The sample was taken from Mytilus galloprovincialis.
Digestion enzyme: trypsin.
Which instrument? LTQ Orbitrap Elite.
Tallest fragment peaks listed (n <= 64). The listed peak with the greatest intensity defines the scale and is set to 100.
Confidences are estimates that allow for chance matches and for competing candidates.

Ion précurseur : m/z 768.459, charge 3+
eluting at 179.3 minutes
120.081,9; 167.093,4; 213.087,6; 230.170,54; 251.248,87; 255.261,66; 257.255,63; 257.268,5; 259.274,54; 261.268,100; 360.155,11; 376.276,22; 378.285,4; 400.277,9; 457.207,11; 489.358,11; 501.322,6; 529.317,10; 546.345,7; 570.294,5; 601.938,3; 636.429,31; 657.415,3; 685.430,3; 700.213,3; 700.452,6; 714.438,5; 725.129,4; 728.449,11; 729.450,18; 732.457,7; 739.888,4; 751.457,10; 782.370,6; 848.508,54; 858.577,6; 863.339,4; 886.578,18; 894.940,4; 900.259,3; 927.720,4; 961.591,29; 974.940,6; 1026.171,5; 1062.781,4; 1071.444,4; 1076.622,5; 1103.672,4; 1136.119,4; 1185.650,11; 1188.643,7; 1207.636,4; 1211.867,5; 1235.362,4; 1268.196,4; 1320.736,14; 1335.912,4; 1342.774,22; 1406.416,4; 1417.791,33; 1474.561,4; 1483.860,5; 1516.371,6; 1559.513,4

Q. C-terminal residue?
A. Lysine, symbol K.

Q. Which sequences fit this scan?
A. (tmt)-GIEK(tmt)PPFDLPDFIK(tmt), 99%

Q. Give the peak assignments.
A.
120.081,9 F immonium; 167.093,4 ?; 213.087,6 ?; 230.170,54 whole tag; 251.248,87 ?; 255.261,66 ?; 257.255,63 ?; 257.268,5 ?; 259.274,54 ?; 261.268,100 ?; 360.155,11 internal PFD; 376.276,22 y1; 378.285,4 ?; 400.277,9 b2; 457.207,11 internal PPFD; 489.358,11 y2; 501.322,6 a3; 529.317,10 b3; 546.345,7 ?; 570.294,5 internal PPFDL; 601.938,3 ?; 636.429,31 y3; 657.415,3 ?; 685.430,3 ?; 700.213,3 ?; 700.452,6 ?; 714.438,5 ?; 725.129,4 ?; 728.449,11 ?; 729.450,18 ?; 732.457,7 ?; 739.888,4 ?; 751.457,10 y4; 782.370,6 ?; 848.508,54 y5; 858.577,6 a4; 863.339,4 ?; 886.578,18 b4; 894.940,4 ?; 900.259,3 ?; 927.720,4 ?; 961.591,29 y6; 974.940,6 ?; 1026.171,5 ?; 1062.781,4 ?; 1071.444,4 ?; 1076.622,5 y7; 1103.672,4 ?; 1136.119,4 ?; 1185.650,11 ?; 1188.643,7 ?; 1207.636,4 ?; 1211.867,5 ?; 1235.362,4 ?; 1268.196,4 ?; 1320.736,14 y9; 1335.912,4 ?; 1342.774,22 b8; 1406.416,4 ?; 1417.791,33 y10; 1474.561,4 ?; 1483.860,5 ?; 1516.371,6 ?; 1559.513,4 ?

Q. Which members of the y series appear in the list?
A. y1, y2, y3, y4, y5, y6, y7, y9 and y10.

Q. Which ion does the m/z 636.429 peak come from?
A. m/z 636.429, ion y3, the last 3 residues (FIK), charge 1+.

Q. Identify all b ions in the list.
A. b2, b3, b4 and b8.

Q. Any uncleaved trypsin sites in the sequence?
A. Missed sites: 0.